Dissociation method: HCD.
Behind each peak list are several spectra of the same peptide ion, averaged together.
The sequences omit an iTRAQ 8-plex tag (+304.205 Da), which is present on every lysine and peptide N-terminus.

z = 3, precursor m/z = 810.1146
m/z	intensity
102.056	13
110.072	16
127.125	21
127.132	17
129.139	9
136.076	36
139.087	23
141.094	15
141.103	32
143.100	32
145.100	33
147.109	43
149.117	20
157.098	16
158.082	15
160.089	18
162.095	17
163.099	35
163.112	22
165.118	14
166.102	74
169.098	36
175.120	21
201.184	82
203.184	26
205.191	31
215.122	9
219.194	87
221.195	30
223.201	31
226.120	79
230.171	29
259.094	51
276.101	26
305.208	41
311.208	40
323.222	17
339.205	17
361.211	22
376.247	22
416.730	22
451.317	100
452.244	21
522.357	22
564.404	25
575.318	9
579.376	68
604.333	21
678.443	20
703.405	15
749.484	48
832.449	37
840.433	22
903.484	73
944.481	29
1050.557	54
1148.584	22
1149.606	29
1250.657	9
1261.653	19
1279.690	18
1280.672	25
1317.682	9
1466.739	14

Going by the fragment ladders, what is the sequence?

The precursor's neutral mass is 2427.322 Da, given m/z 810.1146 and charge 3+.

Stepping through the y ions from the C-terminus, beginning from water plus a proton (19.018):
y1 451.317: +432.299 = K(+304.21)
y2 522.357: +71.040 = A
y3 579.376: +57.019 = G
y4 678.443: +99.067 = V
y5 749.484: +71.041 = A
Taking the last y ion from MH+ leaves 1678.85 = residues not identified by this step

The b ladder begins at 1.007 (a proton) and is read from the N-terminus:
b1 376.247: +375.240 = A with the terminal +304.21
b? 604.333: +228.086 = a gap that could be M + P, or N + N
b? 703.405: +99.072 = V
b? 832.449: +129.044 = E
b? 903.484: +71.035 = A
b? 1050.557: +147.073 = F
b? 1149.606: +99.049 = V
b? 1250.657: +101.051 = T
b? 1466.739: +216.082 = a gap that could be C + L/I, or D + T, or E + S

Across the two ladders, b 1466.739 to the complement of y 749.484: 213.11 = a gap that could be G + R, or N + V

Result: A[gap 228.086]VEAFVT[gap 216.082][gap 213.11]AVGAK, incomplete where a mass is shown.

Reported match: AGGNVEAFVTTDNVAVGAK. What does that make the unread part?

GGN accounts for the 228.086 gap (calc. 228.086).
TD accounts for the 216.082 gap (calc. 216.075).
NV accounts for the 213.11 gap (calc. 213.111).
Its calculated mass is 2427.322 Da, and the precursor gives 2427.322.

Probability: 0.99
Assignments: 451.32 = y1 | 522.36 = y2 | 579.38 = y3 | 678.44 = y4 | 749.48 = y5 | 1279.69 = y10 | 376.25 = b1 | 604.33 = b4 | 703.41 = b5 | 832.45 = b6 | 903.48 = b7 | 1050.56 = b8 | 1149.61 = b9 | 1250.66 = b10 | 1466.74 = b12 | 102.06 = E immonium | 305.21 = tag ion